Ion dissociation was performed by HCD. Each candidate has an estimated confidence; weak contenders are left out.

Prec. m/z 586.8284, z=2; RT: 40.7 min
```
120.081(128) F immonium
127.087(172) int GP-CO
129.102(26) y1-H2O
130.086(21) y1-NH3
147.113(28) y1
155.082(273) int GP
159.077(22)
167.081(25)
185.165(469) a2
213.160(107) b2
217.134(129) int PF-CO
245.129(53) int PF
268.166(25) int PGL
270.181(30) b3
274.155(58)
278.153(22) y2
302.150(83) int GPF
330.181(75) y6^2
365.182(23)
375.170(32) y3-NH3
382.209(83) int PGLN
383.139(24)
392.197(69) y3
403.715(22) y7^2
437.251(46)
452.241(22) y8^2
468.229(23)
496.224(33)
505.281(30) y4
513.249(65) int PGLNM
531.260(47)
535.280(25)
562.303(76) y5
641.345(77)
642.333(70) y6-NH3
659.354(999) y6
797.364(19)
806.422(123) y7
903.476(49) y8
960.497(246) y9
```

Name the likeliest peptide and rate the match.
LVGPFPGLNMK
Confidence in the match: confident
Competing matches: none in contention

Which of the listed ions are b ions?
b2 and b3.

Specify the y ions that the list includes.
y1, y2, y3, y4, y5, y6, y7, y8 and y9.

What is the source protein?
Probable serine carboxypeptidase CPVL (CPVL, Q9H3G5), residues 62 to 72.